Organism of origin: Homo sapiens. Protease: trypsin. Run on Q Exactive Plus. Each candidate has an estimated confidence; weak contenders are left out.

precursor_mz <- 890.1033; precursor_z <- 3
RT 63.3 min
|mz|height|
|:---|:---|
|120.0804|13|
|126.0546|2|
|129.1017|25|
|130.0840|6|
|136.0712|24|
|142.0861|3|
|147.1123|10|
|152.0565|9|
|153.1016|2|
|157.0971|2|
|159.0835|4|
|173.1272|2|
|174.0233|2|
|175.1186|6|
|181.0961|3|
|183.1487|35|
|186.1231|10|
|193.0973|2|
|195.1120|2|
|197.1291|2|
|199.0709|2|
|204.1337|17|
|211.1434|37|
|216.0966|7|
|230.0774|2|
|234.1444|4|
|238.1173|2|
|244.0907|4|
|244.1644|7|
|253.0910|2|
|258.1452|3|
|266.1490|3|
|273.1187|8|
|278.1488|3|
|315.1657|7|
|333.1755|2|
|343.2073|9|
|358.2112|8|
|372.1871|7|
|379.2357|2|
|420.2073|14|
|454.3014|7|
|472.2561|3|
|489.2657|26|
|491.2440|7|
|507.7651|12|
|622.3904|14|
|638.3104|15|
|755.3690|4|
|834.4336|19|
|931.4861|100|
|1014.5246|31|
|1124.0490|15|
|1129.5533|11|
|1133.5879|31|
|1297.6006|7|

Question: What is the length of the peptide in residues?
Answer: A total of 24 residues.

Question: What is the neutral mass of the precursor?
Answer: Take the m/z, subtract 1.00728, multiply what remains by 3, and you get 2667.288 Da.

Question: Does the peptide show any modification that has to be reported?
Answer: Yes. To be listed: phosphorylation on T15.

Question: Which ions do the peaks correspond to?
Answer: y1 +K 147.1123, y2 +G 204.1337, y3 +E 333.1755, y4 +S 420.2073, y5 +A 491.2440, y6 +F 638.3104, y8 +PV 834.4336, y9 +P 931.4861, b2 +IP 211.1434, b10 1129.5533, y1-H2O 129.1017, y1-NH3 130.0840, y2-H2O 186.1231, y3-H2O 315.1657, y10-H3PO4 1014.5246, y10-H3PO4^2+ 507.7651, y21-H3PO4^2+ 1124.0490, a2 183.1487, internal PP 195.1120, internal PV 197.1291, internal NT 216.0966, internal DN 230.0774, internal PLF 358.2112, internal PLFN 472.2561, Imm-F 120.0804

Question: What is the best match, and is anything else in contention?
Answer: IPLFNTDVDNLEGKT(+79.97)PPVFASEGK
Estimated confidence: 0.99

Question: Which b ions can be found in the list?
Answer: b2 and b10.

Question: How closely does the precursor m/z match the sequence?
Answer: Taking 890.1017 as the calculated m/z, the error equals +1.8 ppm.

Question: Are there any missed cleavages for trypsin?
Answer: Yes; the enzyme missed 1, after K14.

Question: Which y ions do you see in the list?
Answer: y1, y2, y3, y4, y5, y6, y8 and y9.